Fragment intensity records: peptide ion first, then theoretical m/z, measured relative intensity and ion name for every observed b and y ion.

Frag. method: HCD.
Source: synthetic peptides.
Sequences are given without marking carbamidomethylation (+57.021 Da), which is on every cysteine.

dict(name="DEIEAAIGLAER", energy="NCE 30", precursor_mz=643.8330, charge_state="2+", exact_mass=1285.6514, peakList=[(175.1190, 120, "y1"), (245.0768, 999, "b2"), (304.1616, 50, "y2"), (358.1609, 270, "b3"), (375.1987, 130, "y3"), (487.2035, 130, "b4"), (488.2827, 100, "y4"), (545.3042, 879, "y5"), (558.2406, 120, "b5"), (629.2777, 170, "b6"), (658.3882, 529, "y6"), (729.4254, 559, "y7"), (799.3832, 20, "b8"), (800.4625, 779, "y8"), (929.5051, 789, "y9"), (1042.5891, 150, "y10")])

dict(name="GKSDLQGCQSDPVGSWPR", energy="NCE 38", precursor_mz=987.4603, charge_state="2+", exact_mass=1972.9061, peakList=[(175.1190, 80, "y1"), (186.1237, 120, "b2"), (272.1717, 150, "y2"), (388.1827, 60, "b4"), (458.2510, 40, "y3"), (545.2831, 20, "y4"), (602.3045, 100, "y5"), (629.3253, 20, "b6"), (701.3729, 30, "y6"), (798.4257, 999, "y7"), (913.4526, 30, "y8"), (1000.4847, 80, "y9"), (1128.5432, 50, "y10"), (1288.5739, 50, "y11"), (1345.5953, 120, "y12"), (1473.6539, 60, "y13"), (1788.7970, 20, "y16")])

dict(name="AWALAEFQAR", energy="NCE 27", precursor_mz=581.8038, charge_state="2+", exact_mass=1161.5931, peakList=[(175.1190, 30, "y1"), (246.1561, 40, "y2"), (258.1237, 699, "b2"), (329.1608, 569, "b3"), (374.2146, 50, "y3"), (442.2449, 90, "b4"), (513.2820, 50, "b5"), (521.2831, 180, "y4"), (546.2853, 40, "y9++"), (642.3246, 20, "b6"), (650.3256, 340, "y5"), (721.3628, 789, "y6"), (834.4468, 539, "y7"), (905.4839, 999, "y8")])

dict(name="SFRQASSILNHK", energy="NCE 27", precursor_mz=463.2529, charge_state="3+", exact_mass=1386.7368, peakList=[(147.1128, 70, "y1"), (235.1077, 40, "b2"), (256.1530, 110, "y4++"), (260.1373, 70, "b4++"), (284.1717, 210, "y2"), (295.6559, 120, "b5++"), (312.6950, 170, "y5++"), (339.1719, 120, "b6++"), (356.2110, 150, "y6++"), (382.6879, 50, "b7++"), (391.2088, 70, "b3"), (398.2146, 320, "y3"), (399.7271, 110, "y7++"), (435.2456, 60, "y8++"), (439.2299, 30, "b8++"), (511.2987, 999, "y4"), (519.2674, 140, "b4"), (577.3254, 210, "y10++"), (590.3045, 310, "b5"), (621.3229, 30, "b11++"), (624.3828, 310, "y5"), (650.8597, 80, "y11++"), (677.3365, 220, "b6"), (711.4148, 430, "y6"), (764.3686, 569, "b7"), (798.4468, 130, "y7"), (869.4839, 10, "y8"), (877.4526, 120, "b8"), (1104.5796, 10, "b10")])

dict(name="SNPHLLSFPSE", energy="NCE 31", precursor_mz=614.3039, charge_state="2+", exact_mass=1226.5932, peakList=[(148.0604, 170, "y1"), (202.0822, 90, "b2"), (235.0925, 170, "y2"), (299.1350, 10, "b3"), (332.1452, 999, "y3"), (436.1939, 110, "b4"), (479.2137, 60, "y4"), (497.2613, 20, "b9++"), (540.7773, 20, "b10++"), (549.2780, 220, "b5"), (662.3621, 230, "b6"), (749.3940, 140, "b7"), (896.4625, 230, "b8"), (1026.5255, 30, "y9"), (1080.5472, 20, "b10")])

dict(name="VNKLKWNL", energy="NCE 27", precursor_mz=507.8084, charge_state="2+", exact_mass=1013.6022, peakList=[(132.1019, 160, "y1"), (214.1186, 420, "b2"), (246.1448, 180, "y2"), (342.2136, 110, "b3"), (385.2396, 30, "b6++"), (401.2527, 320, "y6++"), (432.2242, 210, "y3"), (442.2610, 170, "b7++"), (455.2976, 260, "b4"), (458.2742, 999, "y7++"), (560.3191, 400, "y4"), (583.3926, 90, "b5"), (673.4032, 739, "y5"), (769.4719, 130, "b6"), (801.4981, 859, "y6"), (883.5148, 70, "b7"), (915.5411, 290, "y7")])

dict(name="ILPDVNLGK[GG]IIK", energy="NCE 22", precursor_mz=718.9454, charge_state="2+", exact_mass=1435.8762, peakList=[(227.1754, 50, "b2"), (605.8613, 999, "y10++"), (662.4034, 40, "y11++"), (672.4403, 20, "y5"), (899.5673, 20, "y7"), (1210.7155, 120, "y10")])

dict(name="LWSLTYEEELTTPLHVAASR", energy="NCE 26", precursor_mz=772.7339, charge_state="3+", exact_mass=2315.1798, peakList=[(175.1190, 50, "y1"), (262.1510, 20, "y2"), (300.1707, 370, "b2"), (333.1881, 10, "y3"), (387.2027, 130, "b3"), (404.2252, 90, "y4"), (425.7483, 90, "y8++"), (476.2722, 40, "y9++"), (503.2936, 50, "y5"), (526.7960, 30, "y10++"), (583.3380, 70, "y11++"), (601.3344, 20, "b5"), (640.3525, 60, "y6"), (647.8593, 50, "y12++"), (712.3806, 110, "y13++"), (764.3978, 20, "b6"), (776.9019, 200, "y14++"), (850.4894, 370, "y8"), (858.4336, 400, "y15++"), (908.9574, 490, "y16++"), (951.5370, 130, "y9"), (965.4995, 220, "y17++"), (1009.0154, 999, "y18++"), (1052.5847, 200, "y10"), (1102.0552, 70, "y19++"), (1165.6688, 90, "y11"), (1294.7114, 40, "y12"), (1423.7540, 60, "y13")])

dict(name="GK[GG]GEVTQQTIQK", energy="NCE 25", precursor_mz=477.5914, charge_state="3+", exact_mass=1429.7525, peakList=[(147.1128, 280, "y1"), (243.6190, 40, "b4++"), (275.1714, 230, "y2"), (293.1532, 90, "b5++"), (300.1666, 170, "b2"), (309.1845, 50, "y5++"), (343.6770, 290, "b6++"), (357.1881, 20, "b3"), (373.2138, 110, "y6++"), (388.2554, 180, "y3"), (407.7063, 110, "b7++"), (423.7376, 240, "y7++"), (471.7356, 50, "b8++"), (473.2718, 40, "y8++"), (486.2307, 320, "b4"), (489.3031, 649, "y4"), (522.2595, 100, "b9++"), (578.8015, 10, "b10++"), (585.2991, 859, "b5"), (617.3617, 999, "y5"), (642.8307, 50, "b11++"), (686.3468, 330, "b6"), (745.4203, 579, "y6"), (814.4053, 120, "b7"), (846.4680, 230, "y7"), (942.4639, 20, "b8"), (945.5364, 20, "y8"), (1043.5116, 30, "b9")])

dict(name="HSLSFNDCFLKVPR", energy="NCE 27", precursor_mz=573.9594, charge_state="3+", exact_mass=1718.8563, peakList=[(175.1190, 60, "y1"), (225.0982, 679, "b2"), (250.1712, 70, "y4++"), (272.1717, 440, "y2"), (306.7132, 120, "y5++"), (338.1823, 90, "b3"), (343.6665, 30, "b6++"), (371.2401, 420, "y3"), (380.2474, 110, "y6++"), (401.1799, 110, "b7++"), (425.2143, 100, "b4"), (460.2628, 639, "y7++"), (481.1953, 40, "b8++"), (499.3351, 539, "y4"), (517.7762, 80, "y8++"), (554.7295, 20, "b9++"), (572.2827, 80, "b5"), (574.7977, 140, "y9++"), (612.4191, 400, "y5"), (648.3319, 190, "y10++"), (686.3256, 70, "b6"), (691.8479, 519, "y11++"), (724.8532, 70, "b12++"), (748.3900, 849, "y12++"), (759.4875, 180, "y6"), (773.3796, 10, "b13++"), (791.9059, 999, "y13++"), (801.3526, 220, "b7"), (919.5182, 80, "y7"), (961.3832, 110, "b8"), (1034.5452, 50, "y8"), (1108.4517, 100, "b9"), (1148.5881, 40, "y9"), (1221.5358, 50, "b10"), (1295.6565, 10, "y10"), (1382.6885, 20, "y11")])

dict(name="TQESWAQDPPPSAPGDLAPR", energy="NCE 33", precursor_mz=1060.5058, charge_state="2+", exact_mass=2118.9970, peakList=[(230.1135, 70, "b2"), (272.1717, 50, "y2"), (343.2088, 30, "y3"), (359.1561, 50, "b3"), (446.1881, 40, "b4"), (456.2929, 110, "y4"), (539.2880, 30, "y11++"), (587.8144, 80, "y12++"), (632.2675, 30, "b5"), (703.3046, 30, "b6"), (725.3940, 190, "y7"), (796.4312, 40, "y8"), (831.3632, 10, "b7"), (883.4632, 10, "y9"), (946.3901, 40, "b8"), (980.5160, 90, "y10"), (1077.5687, 130, "y11"), (1174.6215, 999, "y12"), (1289.6484, 50, "y13"), (1417.7070, 20, "y14"), (1488.7441, 20, "y15")])

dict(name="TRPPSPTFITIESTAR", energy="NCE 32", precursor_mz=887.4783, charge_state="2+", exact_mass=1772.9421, peakList=[(175.1190, 220, "y1"), (246.1561, 20, "y2"), (258.1561, 380, "b2"), (347.2037, 10, "y3"), (434.2358, 190, "y4"), (442.7349, 20, "b8++"), (499.2769, 20, "b9++"), (539.2936, 30, "b5"), (549.8007, 50, "b10++"), (563.2784, 20, "y5"), (606.3428, 10, "b11++"), (618.3351, 40, "y11++"), (670.8641, 30, "b12++"), (676.3624, 10, "y6"), (710.3776, 40, "y13++"), (714.3801, 10, "b13++"), (737.3940, 20, "b7"), (758.9039, 999, "y14++"), (777.4101, 50, "y7"), (836.9545, 40, "y15++"), (884.4625, 40, "b8"), (890.4942, 50, "y8"), (997.5466, 70, "b9"), (1037.5626, 30, "y9"), (1098.5942, 60, "b10"), (1138.6102, 20, "y10"), (1211.6783, 40, "b11"), (1235.6631, 160, "y11"), (1322.6951, 50, "y12"), (1340.7208, 180, "b12"), (1419.7478, 110, "y13"), (1427.7529, 30, "b13"), (1516.8005, 739, "y14"), (1528.8005, 40, "b14"), (1599.8376, 80, "b15")])

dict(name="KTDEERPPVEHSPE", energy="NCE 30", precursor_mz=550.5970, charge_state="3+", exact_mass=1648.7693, peakList=[(148.0604, 20, "y1"), (230.1499, 20, "b2"), (245.1132, 999, "y2"), (332.1452, 160, "y3"), (345.1768, 20, "b3"), (380.1852, 30, "b6++"), (446.2140, 10, "y8++"), (474.2195, 20, "b4"), (588.7858, 50, "y10++"), (591.2935, 40, "b10++"), (653.3071, 40, "y11++"), (659.8229, 190, "b11++"), (703.3389, 470, "b12++"), (710.8206, 100, "y12++"), (759.3632, 10, "b6"), (761.3444, 220, "y13++"), (891.4207, 20, "y8")])

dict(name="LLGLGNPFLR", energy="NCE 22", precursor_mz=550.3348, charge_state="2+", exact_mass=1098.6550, peakList=[(175.1190, 40, "y1"), (227.1754, 480, "b2"), (284.1969, 200, "b3"), (288.2030, 10, "y2"), (397.2809, 110, "b4"), (408.7400, 10, "y7++"), (437.2507, 150, "y8++"), (454.3024, 30, "b5"), (493.7927, 200, "y9++"), (532.3242, 210, "y4"), (568.3453, 40, "b6"), (646.3671, 90, "y5"), (703.3886, 490, "y6"), (816.4727, 70, "y7"), (873.4941, 999, "y8"), (925.5505, 10, "b9"), (986.5782, 40, "y9")])